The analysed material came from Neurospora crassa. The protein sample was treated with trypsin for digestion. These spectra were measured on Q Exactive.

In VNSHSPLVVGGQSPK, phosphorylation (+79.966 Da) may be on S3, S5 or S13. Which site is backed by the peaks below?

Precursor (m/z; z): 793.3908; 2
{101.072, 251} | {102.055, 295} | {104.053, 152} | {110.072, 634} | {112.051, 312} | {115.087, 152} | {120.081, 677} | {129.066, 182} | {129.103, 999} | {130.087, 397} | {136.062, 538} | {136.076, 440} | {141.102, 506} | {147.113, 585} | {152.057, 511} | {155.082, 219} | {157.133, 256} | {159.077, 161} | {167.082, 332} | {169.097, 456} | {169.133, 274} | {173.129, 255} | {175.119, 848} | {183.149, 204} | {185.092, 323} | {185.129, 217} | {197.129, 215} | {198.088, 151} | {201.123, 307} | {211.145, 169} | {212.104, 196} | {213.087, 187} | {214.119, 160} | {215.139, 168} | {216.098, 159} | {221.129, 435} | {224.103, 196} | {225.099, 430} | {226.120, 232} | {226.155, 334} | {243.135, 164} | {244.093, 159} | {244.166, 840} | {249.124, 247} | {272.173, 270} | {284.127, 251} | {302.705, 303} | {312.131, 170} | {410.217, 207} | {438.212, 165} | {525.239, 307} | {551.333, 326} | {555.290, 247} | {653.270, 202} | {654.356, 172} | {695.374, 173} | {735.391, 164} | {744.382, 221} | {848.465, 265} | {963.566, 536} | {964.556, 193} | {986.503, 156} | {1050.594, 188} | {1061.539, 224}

Judged by b5 at 525.239, y6 at 653.270 and y10 at 1061.539, the fit is to S13 and not to S5. For b5 at 525.239, y6 at 653.270 and y10 at 1061.539, S13 gives a match and placement on S3 gives none. Result: site S13, VNSHSPLVVGGQS(+79.97)PK.

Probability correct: 0.99
Ion assignments:
147.113	y1 +K
244.166	y2 +P
653.270	y6
1061.539	y10
214.119	b2 +VN
438.212	b4 +SH
525.239	b5 +S
735.391	b7 +PL
129.103	y1-H2O
130.087	y1-NH3
226.155	y2-H2O
555.290	y6-H3PO4
654.356	y7-H3PO4
963.566	y10-H3PO4
1050.594	y11-H3PO4
284.127	b3-NH3
410.217	a4
312.131	SHS internal
101.072	imm. Q
110.072	imm. H